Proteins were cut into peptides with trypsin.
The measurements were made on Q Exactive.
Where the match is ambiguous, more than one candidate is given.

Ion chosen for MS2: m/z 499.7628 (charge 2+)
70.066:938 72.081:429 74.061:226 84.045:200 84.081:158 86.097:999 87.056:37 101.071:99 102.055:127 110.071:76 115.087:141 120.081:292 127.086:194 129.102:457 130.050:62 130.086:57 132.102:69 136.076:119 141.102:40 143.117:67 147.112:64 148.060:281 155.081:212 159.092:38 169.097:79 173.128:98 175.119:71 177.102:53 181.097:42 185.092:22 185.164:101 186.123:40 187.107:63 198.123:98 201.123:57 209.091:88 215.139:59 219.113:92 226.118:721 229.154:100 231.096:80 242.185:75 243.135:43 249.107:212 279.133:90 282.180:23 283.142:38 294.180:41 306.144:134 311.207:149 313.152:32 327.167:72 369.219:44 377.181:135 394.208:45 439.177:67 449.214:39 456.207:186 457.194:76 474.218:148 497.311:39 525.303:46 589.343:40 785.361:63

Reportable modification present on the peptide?
Modifications to report: none.

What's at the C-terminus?
It is glutamate (E).

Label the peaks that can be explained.
70.066 (imm(P)) | 72.081 (imm(V)) | 74.061 (imm(T)) | 84.045 (imm(E-H2O)) | 86.097 (imm(L/I)) | 101.071 (imm(Q)) | 102.055 (imm(E)) | 127.086 (a2) | 130.050 (y1-H2O) | 141.102 (internal-PA-CO) | 148.060 (y1) | 155.081 (b2) | 169.097 (internal-PA) | 173.128 (internal-IS-CO) | 187.107 (internal-SV) | 198.123 (a3) | 201.123 (internal-IS) | 226.118 (b3) | 231.096 (y2-H2O) | 249.107 (y2) | 282.180 (internal-PAI) | 327.167 (internal-PQT) | 456.207 (y4-H2O) | 457.194 (y4-NH3) | 474.218 (y4) | 497.311 (a6) | 525.303 (b6)

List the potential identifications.
GPAISVPQTE - 0.99

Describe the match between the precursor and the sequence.
Compared with the calculated m/z (499.7613), the error amounts to +3.0 ppm.

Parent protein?
ATPase H+ transporting accessory protein 1a precursor (atp6ap1a, F1R9A7), residues 457 to 466.

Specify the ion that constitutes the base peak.
m/z 86.097: imm(L/I), the immonium ion of leucine or isoleucine.

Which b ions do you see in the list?
b2, b3 and b6.